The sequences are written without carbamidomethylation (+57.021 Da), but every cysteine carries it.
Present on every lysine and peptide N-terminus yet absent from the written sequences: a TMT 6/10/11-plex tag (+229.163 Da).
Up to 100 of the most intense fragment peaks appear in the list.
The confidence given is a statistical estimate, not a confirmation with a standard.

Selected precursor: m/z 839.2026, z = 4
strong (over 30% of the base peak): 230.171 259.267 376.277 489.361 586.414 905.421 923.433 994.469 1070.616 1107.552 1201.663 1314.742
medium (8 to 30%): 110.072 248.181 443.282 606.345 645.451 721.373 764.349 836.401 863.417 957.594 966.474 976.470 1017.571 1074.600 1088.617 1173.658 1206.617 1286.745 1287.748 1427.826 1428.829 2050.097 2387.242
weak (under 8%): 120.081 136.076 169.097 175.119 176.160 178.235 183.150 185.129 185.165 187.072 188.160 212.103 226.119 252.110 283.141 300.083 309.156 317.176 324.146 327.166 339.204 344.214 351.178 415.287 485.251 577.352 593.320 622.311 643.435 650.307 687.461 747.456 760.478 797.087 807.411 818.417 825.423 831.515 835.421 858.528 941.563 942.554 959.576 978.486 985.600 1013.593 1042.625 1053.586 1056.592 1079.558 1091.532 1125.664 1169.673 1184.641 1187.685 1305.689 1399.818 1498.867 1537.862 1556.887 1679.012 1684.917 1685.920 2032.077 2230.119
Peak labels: {"376.28": "y(1) +K", "489.36": "y(2) +L", "586.41": "y(3) +P", "687.46": "y(4) +T", "858.53": "y(6) +GN", "959.58": "y(7) +T", "1399.82": "y(11)", "1074.60": "y(18)^2+", "344.21": "b(1) +N", "443.28": "b(2) +V", "606.35": "b(3) +Y", "721.37": "b(4) +D", "836.40": "b(5) +D", "923.43": "b(6) +S", "994.47": "b(7) +A", "1107.55": "b(8) +I", "1206.62": "b(9) +V", "1305.69": "b(10) +V", "941.56": "y(7)-18", "942.55": "y(7)-17", "1056.59": "y(8)-17", "1169.67": "y(9)-17", "2032.08": "y(17)-17", "905.42": "b(6)-18", "415.29": "a(2)", "966.47": "a(7)", "1079.56": "a(8)", "169.10": "internal-PA", "185.13": "internal-AI", "226.12": "internal-PAG", "252.11": "internal-HN", "324.15": "internal-WH", "327.17": "internal-PAGT", "351.18": "internal-HNV", "650.31": "internal-PAGTWH", "110.07": "imm. H", "136.08": "imm. Y", "230.17": "cleaved tag"}
ID: NVYDDSAIVVPAGTWHNVINTGNTPLK (prob. 99%)
Elemental formula: C145[13C]8H239N37[15N]2O45; Calculated mass: 3352.7821 Da; Precursor error: -0.3 ppm; From protein: Uncharacterized protein YrkC (yrkC, P54430); Position in protein: 133-159; Organism: Bacillus subtilis; Order not shown by the fragments: P11-H16, N17-N20, G22-N23

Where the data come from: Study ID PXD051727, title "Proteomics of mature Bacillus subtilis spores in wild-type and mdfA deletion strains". Sample species: Bacillus subtilis PY79. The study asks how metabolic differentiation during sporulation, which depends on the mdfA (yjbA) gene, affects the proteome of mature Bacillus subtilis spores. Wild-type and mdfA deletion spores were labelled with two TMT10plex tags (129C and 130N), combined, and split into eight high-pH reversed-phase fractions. The sample: strain: PY79; material: mature spores; extract: high pH reversed-phase peptide fraction; fraction: 5. Digestion of the proteins employed trypsin. MS/MS acquired on Orbitrap Fusion.